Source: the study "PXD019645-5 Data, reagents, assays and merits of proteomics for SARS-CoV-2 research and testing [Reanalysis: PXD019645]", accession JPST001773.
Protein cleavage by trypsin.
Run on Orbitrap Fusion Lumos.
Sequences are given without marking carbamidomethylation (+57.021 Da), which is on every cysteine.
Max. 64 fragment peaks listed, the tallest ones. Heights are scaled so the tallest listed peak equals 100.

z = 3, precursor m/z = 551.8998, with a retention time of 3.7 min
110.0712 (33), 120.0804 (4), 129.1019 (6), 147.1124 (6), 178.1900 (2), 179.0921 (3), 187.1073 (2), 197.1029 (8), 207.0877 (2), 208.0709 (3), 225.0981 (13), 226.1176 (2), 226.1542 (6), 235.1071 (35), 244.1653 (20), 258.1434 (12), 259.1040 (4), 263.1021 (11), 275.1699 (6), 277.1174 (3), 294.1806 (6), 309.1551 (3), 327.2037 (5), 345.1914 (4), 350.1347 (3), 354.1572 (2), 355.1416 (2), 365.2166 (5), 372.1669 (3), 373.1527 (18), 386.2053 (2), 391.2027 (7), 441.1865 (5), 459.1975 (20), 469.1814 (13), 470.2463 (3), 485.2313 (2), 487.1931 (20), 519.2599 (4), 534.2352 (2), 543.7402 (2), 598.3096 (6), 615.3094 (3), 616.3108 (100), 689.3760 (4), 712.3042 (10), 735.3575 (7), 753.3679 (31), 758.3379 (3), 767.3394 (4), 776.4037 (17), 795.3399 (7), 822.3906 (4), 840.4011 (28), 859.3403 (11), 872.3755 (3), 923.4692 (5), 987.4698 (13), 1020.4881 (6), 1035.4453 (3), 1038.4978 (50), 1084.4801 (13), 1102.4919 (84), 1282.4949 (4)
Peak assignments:
470.2463  y4
598.3096  y6
758.3379  y7
872.3755  y8
1035.4453  y9
1282.4949  y11
259.1040  b3
110.0712  H immonium
ID: SGNLSCYNCGATGHR
Probability correct: 90%
PTMs: only the fixed ones | Elemental formula: C64H100N24O24S2 | Calculated monoisotopic mass: 1652.6784 Da | Precursor error: -0.5 ppm | Matched intensity: 8% | Bonds covered: 7 of 14 | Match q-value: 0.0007 | Observed mass: 1652.678 Da
Likely co-fragmented peptide: DFSHPQM(+15.99)PK, charge 2, m/z 551.75; its peaks: y1 147.1124, y2 244.1653, b2 263.1021, b3 350.1347, y3 391.2027, b4 487.1931, y4 519.2599, y5 616.3108, b6 712.3042, y6 753.3679, y7 840.4011, b7 859.3403, y8 987.4698